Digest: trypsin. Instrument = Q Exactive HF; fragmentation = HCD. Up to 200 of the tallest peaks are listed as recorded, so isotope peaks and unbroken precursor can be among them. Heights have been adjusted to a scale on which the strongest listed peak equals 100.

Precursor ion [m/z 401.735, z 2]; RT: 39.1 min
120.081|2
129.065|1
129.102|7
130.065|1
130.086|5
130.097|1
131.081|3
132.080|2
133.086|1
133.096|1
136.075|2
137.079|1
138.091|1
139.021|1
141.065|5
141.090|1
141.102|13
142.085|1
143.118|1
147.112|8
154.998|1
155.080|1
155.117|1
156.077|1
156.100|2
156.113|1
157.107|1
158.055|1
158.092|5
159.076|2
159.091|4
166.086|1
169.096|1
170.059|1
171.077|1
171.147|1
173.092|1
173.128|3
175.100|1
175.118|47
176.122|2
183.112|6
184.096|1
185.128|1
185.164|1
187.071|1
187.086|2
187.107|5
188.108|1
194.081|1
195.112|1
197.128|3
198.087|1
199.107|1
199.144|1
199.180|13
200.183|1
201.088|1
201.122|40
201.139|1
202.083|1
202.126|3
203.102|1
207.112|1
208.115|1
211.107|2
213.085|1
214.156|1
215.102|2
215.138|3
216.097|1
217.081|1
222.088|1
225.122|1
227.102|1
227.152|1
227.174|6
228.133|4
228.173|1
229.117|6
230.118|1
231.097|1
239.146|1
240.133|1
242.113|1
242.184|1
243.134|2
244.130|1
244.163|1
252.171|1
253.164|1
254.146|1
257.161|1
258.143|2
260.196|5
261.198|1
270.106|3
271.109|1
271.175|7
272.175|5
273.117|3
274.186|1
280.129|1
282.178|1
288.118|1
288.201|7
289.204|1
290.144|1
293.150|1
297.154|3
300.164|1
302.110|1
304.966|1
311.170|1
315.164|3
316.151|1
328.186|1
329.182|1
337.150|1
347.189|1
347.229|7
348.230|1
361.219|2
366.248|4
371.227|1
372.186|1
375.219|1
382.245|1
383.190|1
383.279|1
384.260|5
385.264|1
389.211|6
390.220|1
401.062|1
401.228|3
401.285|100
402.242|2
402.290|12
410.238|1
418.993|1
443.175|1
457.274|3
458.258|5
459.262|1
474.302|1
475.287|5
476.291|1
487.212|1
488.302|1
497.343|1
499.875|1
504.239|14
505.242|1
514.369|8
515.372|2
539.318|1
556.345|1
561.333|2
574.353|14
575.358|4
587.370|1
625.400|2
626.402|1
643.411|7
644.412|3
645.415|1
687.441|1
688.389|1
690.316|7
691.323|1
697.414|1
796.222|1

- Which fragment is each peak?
  147.112 y1, 260.196 y2, 347.229 y3, 475.287 y4, 574.353 y5, 687.441 y6, 229.117 b2, 328.186 b3, 129.102 y1-H2O, 130.086 y1-NH3, 242.184 y2-H2O, 457.274 y4-H2O, 458.258 y4-NH3, 556.345 y5-H2O, 211.107 b2-H2O, 201.122 a2, 297.154 VQS-H2O internal, 311.170 QSL-H2O internal, 315.164 VQS internal, 329.182 QSL internal, 202.126 a2 isotope, 230.118 b2 isotope, 261.198 y2 isotope, 348.230 y3 isotope, 459.262 y4-NH3 isotope, 476.291 y4 isotope, 575.358 y5 isotope

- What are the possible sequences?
  DLVQSLK [98%]

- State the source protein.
  Prolyl 4-hydroxylase subunit alpha-2 (P4ha2, Q60716), residues 41 to 47 (shared; other genes: 1).

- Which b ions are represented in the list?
  b2 and b3.

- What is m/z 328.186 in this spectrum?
  That's b3 at m/z 328.186, in other words the first 3 residues (DLV), charge 1+.

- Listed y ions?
  y1, y2, y3, y4, y5 and y6.